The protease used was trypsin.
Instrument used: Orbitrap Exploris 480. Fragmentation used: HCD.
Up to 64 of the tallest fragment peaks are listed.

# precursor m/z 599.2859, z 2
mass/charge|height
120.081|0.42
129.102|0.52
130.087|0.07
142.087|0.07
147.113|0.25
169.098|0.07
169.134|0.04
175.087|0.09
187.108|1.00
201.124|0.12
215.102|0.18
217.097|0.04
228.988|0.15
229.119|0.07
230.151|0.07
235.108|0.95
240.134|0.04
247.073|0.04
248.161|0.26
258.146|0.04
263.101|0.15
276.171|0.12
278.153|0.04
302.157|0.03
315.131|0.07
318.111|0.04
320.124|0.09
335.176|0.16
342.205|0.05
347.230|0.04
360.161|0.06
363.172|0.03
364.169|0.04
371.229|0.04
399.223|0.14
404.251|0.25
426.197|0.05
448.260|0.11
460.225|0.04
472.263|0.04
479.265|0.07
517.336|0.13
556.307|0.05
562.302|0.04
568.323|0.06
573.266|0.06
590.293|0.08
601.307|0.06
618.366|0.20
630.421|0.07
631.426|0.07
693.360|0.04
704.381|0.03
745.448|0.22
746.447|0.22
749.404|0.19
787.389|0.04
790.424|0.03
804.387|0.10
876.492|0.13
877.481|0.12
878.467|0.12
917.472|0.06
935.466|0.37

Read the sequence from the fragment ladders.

The precursor ion (m/z 599.2859, charge 2+) has a neutral mass of 1196.557 Da.

Take water plus a proton (19.018) as the start and read the y series from the C-terminus:
y1 147.113: +128.095 = K
y2 278.153: +131.040 = M
y3 335.176: +57.023 = G
y4 448.260: +113.084 = L/I
y6 618.366: +170.106 = a gap that could be A + V, or G + L/I
y7 749.404: +131.038 = M
y? 935.466: +186.062 = a gap that could be W, or A + D, or E + G
Subtracting the last y ion from MH+: 262.10 = a gap that could be D + F, or M + M

The b-ion series, read from the N-terminus, with a start of 1.007 (one proton):
b2 263.101: +262.094 = a gap that could be D + F, or M + M
b3 320.124: +57.023 = G

Joining the ladders at b 320.124 and y 749.404: 129.04 = E

What the steps support is <gap 262.094>GEM<gap 170.106>LGMK; they leave the rest open. Any L could be I.

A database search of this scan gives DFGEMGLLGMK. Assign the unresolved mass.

262.094: DF, 262.095 by calculation
170.106: GL, 170.106 by calculation
Whole peptide: calculated 1196.557 Da, measured 1196.557.

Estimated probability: 0.99
Fragment ions: 120.081 imm(F) | 129.102 y1-H2O | 130.087 y1-NH3 | 147.113 y1 | 235.108 a2 | 263.101 b2 | 278.153 y2 | 318.111 internal GEM | 320.124 b3 | 335.176 y3 | 448.260 y4 | 618.366 y6 | 749.404 y7 | 917.472 y9-H2O | 935.466 y9
Probable second peptide in the scan: DVFKEGQLMDIIGVTK (3+), giving 215.102 b2 | 248.161 y2 | 347.230 y3 | 404.251 y4 | 517.336 y5 | 630.421 y6 | 745.448 y7 | 804.387 b7 | 876.492 y8